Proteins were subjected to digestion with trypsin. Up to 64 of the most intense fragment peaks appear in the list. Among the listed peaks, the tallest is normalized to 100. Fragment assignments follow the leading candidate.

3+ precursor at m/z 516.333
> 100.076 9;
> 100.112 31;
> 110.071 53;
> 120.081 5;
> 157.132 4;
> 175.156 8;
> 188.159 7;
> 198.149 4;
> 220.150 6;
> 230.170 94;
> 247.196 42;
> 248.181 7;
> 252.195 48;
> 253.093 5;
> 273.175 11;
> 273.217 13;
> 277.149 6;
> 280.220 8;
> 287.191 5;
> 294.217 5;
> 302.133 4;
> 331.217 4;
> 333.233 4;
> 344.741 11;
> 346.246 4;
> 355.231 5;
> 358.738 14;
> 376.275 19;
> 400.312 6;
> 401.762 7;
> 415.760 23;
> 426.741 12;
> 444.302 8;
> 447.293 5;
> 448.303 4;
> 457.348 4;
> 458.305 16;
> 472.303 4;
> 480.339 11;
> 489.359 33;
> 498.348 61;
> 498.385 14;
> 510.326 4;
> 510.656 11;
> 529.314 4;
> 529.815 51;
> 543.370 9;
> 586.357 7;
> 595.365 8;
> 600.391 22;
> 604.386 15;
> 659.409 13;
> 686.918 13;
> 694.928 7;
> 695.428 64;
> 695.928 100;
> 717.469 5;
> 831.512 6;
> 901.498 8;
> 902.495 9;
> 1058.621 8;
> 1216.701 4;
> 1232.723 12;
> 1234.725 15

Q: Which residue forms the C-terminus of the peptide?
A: K (lysine).

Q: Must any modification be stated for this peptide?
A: Yes, record a TMT 6/10/11-plex tag on the N-terminus, a TMT 6/10/11-plex tag on K1 and a TMT 6/10/11-plex tag on K7.

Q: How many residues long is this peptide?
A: Peptide length = 7 residues.

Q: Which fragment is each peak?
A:
cleaved tag: 230.17
b5 2+: 529.82
y2: 489.36
b3 2+: 415.76
y1: 376.28
y3: 604.39
b2 2+: 358.74
parent-NH3 3+: 510.66
b5: 1058.62
b6 2+: 586.36
y5: 831.51
y4: 717.47
b1 2+: 294.22
b4 2+: 472.30
parent-H2O 3+: 510.33

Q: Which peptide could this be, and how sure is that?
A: [TMT6plex]-K[TMT6plex]ENIDLK[TMT6plex]
Confidence: firm

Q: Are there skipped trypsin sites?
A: n = 1; after K1.

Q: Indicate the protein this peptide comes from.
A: Heat shock protein hsp70 homologue Pfhsp70-3 (pfhsp70-3, Q9GUX1), residues 266 to 272.

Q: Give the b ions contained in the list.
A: b1, b2, b3, b4, b5 and b6.